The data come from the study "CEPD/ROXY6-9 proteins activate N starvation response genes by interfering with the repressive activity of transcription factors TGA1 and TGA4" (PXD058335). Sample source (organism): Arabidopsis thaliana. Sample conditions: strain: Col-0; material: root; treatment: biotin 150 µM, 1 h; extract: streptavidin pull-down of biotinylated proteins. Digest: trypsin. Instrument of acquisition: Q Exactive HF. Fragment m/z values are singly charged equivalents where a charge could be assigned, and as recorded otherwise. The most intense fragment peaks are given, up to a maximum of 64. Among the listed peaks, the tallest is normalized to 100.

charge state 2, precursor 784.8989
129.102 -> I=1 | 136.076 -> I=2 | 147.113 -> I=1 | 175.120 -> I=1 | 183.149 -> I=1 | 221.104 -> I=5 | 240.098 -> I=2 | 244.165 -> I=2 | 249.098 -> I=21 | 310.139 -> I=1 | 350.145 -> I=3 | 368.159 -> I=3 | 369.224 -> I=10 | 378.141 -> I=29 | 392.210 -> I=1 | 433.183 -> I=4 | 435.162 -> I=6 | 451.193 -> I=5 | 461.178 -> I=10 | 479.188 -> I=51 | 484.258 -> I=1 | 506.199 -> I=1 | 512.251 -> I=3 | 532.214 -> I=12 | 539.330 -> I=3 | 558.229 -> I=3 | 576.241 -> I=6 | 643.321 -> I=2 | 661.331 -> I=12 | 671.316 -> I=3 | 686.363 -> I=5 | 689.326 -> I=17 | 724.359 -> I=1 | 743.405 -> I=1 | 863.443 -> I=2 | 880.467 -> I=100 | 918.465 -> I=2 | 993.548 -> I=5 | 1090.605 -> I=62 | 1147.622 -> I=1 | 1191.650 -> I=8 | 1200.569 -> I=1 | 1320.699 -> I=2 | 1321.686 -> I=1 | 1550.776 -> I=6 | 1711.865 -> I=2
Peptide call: [Gln->pyro-Glu]-QHETPLPPPGYPPR, 99%
Modifications: cyclisation to pyroglutamate on the N-terminus
Chemical formula: C73H105N19O20
Share of listed intensity explained: 88%
Cleavages seen: 9 of 13
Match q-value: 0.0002
Order not shown by the fragments: Q1-H2, P9-Y11
Annotation: {"136.076": "imm. Y", "175.120": "y1", "221.104": "a2", "249.098": "b2", "350.145": "a3", "368.159": "HET internal", "369.224": "y3", "378.141": "b3", "392.210": "y7++", "451.193": "a4", "461.178": "b4-H2O", "479.188": "b4", "512.251": "PPPGY internal", "558.229": "b5-H2O", "576.241": "b5", "661.331": "a6", "671.316": "b6-H2O", "686.363": "y6", "689.326": "b6", "863.443": "y8-NH3", "880.467": "y8", "993.548": "y9", "1090.605": "y10", "1191.650": "y11", "1200.569": "b11", "1320.699": "y12"}